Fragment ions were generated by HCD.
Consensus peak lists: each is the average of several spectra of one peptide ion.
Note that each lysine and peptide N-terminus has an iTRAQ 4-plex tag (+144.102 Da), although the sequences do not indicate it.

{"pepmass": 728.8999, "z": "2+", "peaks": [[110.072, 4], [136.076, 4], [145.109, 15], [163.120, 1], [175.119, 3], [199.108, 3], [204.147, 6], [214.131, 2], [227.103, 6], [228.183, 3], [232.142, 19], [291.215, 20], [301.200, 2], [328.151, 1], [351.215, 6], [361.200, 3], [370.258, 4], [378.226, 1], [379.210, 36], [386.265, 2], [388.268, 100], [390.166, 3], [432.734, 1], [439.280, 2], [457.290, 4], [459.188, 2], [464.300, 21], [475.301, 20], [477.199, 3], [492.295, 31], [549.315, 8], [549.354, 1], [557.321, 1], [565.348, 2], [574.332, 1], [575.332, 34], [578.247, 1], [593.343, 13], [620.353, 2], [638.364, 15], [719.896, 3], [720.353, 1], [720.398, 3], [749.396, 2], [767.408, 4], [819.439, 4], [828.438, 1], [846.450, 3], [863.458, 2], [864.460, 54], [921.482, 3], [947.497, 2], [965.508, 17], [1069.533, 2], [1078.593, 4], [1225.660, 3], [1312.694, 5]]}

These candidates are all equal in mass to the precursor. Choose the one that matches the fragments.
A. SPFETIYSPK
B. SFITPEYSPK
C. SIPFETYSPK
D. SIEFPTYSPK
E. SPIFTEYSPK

B (SFITPEYSPK). For the b and y ions, the match counts are 8 for A, 16 for B, 8 for C, 8 for D and 9 for E.

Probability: 0.99
Annotation:
- 136.076: Y immonium
- 145.109: tag ion
- 199.108: internal-TP
- 204.147: a1
- 227.103: internal-PE
- 232.142: b1
- 291.215: y1
- 328.151: internal-TPE
- 351.215: a2
- 361.200: b2-H2O
- 370.258: y2-H2O
- 379.210: b2
- 388.268: y2
- 390.166: internal-PEY
- 432.734: y6²⁺
- 457.290: y3-H2O
- 464.300: a3
- 475.301: y3
- 477.199: internal-PEYS
- 492.295: b3
- 565.348: a4
- 575.332: b4-H2O
- 593.343: b4
- 620.353: y4-H2O
- 638.364: y4
- 719.896: precursor-H2O²⁺
- 720.398: precursor-H2O²⁺ M+1
- 749.396: y5-H2O
- 767.408: y5
- 819.439: b6
- 846.450: y6-H2O
- 864.460: y6
- 947.497: y7-H2O
- 965.508: y7
- 1069.533: b8
- 1078.593: y8
- 1225.660: y9